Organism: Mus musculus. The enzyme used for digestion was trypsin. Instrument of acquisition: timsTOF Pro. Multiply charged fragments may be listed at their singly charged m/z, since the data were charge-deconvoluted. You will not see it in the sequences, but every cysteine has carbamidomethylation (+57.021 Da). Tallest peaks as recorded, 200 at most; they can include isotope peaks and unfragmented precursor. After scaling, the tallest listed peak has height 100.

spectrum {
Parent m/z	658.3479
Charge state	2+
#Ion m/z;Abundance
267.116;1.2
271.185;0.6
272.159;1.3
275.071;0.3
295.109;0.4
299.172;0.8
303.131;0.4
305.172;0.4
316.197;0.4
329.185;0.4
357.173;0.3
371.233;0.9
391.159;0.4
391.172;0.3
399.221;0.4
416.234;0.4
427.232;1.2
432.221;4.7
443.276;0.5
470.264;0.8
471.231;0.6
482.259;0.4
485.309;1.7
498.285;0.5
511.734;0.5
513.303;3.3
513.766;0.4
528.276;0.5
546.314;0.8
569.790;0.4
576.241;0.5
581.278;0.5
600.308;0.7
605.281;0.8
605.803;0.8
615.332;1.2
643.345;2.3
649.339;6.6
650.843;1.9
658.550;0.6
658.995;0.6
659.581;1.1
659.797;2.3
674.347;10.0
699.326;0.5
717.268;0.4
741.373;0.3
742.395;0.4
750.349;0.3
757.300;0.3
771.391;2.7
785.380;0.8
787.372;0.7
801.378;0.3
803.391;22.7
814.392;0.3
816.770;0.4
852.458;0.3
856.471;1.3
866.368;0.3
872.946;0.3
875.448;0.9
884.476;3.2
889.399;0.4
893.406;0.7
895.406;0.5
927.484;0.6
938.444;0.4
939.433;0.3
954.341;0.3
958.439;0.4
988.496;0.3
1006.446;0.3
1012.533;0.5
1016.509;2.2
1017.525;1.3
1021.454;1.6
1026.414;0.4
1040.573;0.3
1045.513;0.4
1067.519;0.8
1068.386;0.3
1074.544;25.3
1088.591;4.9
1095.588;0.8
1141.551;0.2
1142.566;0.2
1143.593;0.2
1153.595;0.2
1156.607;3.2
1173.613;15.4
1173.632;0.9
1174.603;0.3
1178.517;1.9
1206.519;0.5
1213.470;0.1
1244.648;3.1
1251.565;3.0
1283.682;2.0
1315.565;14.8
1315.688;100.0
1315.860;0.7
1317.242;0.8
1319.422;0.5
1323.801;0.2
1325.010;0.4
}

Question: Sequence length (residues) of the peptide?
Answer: Residue count: 11.

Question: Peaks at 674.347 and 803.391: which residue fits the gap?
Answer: The gap equals 129.044 and corresponds to glutamate (E), which has a residue mass of 129.043.

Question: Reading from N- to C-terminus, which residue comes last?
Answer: Arginine, written R.

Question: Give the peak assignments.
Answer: 272.16 [int. GK[hydroxyisobutyryl]], 299.17 [b_4], 432.22 [y_3], 485.31 [a_5], 513.30 [b_5], 528.28 [y_4-NH3], 649.34 [parent-H2O 2+], 674.35 [y_5], 771.39 [b_7], 785.38 [y_6-H2O], 803.39 [y_6], 884.48 [b_8], 1012.53 [b_9], 1017.53 [y_7], 1074.54 [y_8], 1173.61 [y_9], 1244.65 [y_10], 1315.69 [parent]

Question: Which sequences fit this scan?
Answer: AAVGK[hydroxyisobutyryl]EEIQER - 90%